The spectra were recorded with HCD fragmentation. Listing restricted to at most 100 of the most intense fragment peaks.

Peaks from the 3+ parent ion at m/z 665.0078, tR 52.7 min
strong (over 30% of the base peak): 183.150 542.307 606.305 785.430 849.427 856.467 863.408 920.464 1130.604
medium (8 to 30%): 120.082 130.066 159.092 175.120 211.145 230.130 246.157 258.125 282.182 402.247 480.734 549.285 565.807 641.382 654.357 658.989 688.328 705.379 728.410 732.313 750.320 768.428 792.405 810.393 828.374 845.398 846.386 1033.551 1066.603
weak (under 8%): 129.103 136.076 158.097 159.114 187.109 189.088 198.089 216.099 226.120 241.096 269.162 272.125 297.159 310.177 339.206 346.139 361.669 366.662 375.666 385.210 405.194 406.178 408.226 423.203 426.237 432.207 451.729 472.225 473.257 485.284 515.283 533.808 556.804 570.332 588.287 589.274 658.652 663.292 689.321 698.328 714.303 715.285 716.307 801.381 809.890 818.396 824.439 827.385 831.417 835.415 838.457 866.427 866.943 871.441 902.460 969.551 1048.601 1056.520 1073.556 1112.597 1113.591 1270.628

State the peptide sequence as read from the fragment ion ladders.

With a charge of 3+, the precursor at m/z 665.0078 amounts to 1992.002 Da as a neutral molecule.

y ions, from the C-terminus, starting at water plus a proton (19.018):
y1 175.120: +156.102 = R
y2 246.157: +71.037 = A
y ion 402.247: +156.090 = maybe R, or G + V; order not shown
y ion 549.285: +147.038 = M(+15.99)
y ion 606.305: +57.020 = G
y ion 705.379: +99.074 = V
y ion 792.405: +87.026 = S
y ion 849.427: +57.022 = G
y ion 920.464: +71.037 = A
y ion 1033.551: +113.087 = L/I
y ion 1130.604: +97.053 = P
The whole peptide (MH+) lies 862.40 above the last y ion, matching residues left unassigned

b ladder, read from the N-terminal end, beginning with a proton (1.007):
b2 258.125: +257.118 = maybe A + W, or E + K, or E + Q; order not shown
b3 405.194: +147.069 = F
b ion 663.292: +258.098 = perhaps E + E
b ion 750.320: +87.028 = S
b ion 863.408: +113.088 = L/I

What the steps support is <gap 257.118>F<gap 258.098>SLPLAGSVGM(ox)<gap 156.090>AR; they leave the rest open. I and L are not distinguished.

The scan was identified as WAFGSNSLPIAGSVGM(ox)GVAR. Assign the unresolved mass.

The gap of 257.118 is WA, calculated 257.116.
The gap of 258.098 is GSN, calculated 258.096.
The gap of 156.090 is GV, calculated 156.090.
Its calculated mass is 1991.989 Da, and the precursor gives 1992.002.

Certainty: 99%
Peak identities: 120.082: Imm-F, 159.092: Imm-W, 159.114: internal-SV-CO, 175.120: y1, 183.150: internal-LP-CO, 187.109: internal-SV, 198.089: internal-AGS-H2O, 211.145: internal-LP, 216.099: internal-AGS, 230.130: a2, 246.157: y2, 258.125: b2, 282.182: internal-PIA, 339.206: internal-PIAG, 346.139: internal-GSNS, 402.247: y4, 405.194: b3, 426.237: internal-PIAGS, 451.729: y10-H2O++, 485.284: y5-CH4SO, 533.808: y12-CH4SO++, 542.307: y6-CH4SO, 549.285: y5, 556.804: y12-H2O++, 565.807: y12++, 589.274: y6-NH3, 606.305: y6, 663.292: b6, 705.379: y7, 728.410: y8-CH4SO, 732.313: b7-H2O, 750.320: b7, 785.430: y9-CH4SO, 792.405: y8, 831.417: y9-H2O, 835.415: a8, 845.398: b8-H2O, 846.386: b8-NH3, 849.427: y9, 856.467: y10-CH4SO, 863.408: b8, 902.460: y10-H2O, 920.464: y10, 969.551: y11-CH4SO, 1033.551: y11, 1056.520: b10-NH3, 1066.603: y12-CH4SO, 1112.597: y12-H2O, 1113.591: y12-H2O isotope, 1130.604: y12, 1270.628: b13-H2O